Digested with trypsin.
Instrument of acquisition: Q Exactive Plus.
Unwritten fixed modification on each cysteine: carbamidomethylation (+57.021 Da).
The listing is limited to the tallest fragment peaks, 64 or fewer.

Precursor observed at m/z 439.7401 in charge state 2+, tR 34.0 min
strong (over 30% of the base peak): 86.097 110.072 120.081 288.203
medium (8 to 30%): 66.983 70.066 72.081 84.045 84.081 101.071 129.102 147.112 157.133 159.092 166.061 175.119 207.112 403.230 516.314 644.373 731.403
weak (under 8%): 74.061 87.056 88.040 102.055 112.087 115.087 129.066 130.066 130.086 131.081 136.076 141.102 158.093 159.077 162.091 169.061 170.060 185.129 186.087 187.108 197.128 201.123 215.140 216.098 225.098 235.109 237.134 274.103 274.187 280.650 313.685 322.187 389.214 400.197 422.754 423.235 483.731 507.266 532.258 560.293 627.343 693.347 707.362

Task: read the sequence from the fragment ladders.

The precursor sits at m/z 439.7401 with charge 2+, so the neutral mass is 877.466 Da.

Stepping through the y ions from the C-terminus, beginning from water plus a proton (19.018):
y1 175.119: +156.101 = R
y2 288.203: +113.084 = L/I
y3 403.230: +115.027 = D
y4 516.314: +113.084 = L/I
y5 644.373: +128.059 = Q
y6 731.403: +87.030 = S
Difference between MH+ and the last y ion: 147.07 = F

FSQLDLR matches; calculated mass 877.466 Da. Caveat: nothing in these steps tells L from I.

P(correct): 0.99
Explained peaks: 84.045 Imm-Q-NH3, 86.097 Imm-L/I, 88.040 Imm-D, 101.071 Imm-Q, 112.087 Imm-R-NH3, 120.081 Imm-F, 158.093 y1-NH3, 175.119 y1, 207.112 a2, 216.098 SQ internal, 235.109 b2, 288.203 y2, 313.685 y5-H2O^2+, 403.230 y3, 516.314 y4, 627.343 y5-NH3, 644.373 y5, 731.403 y6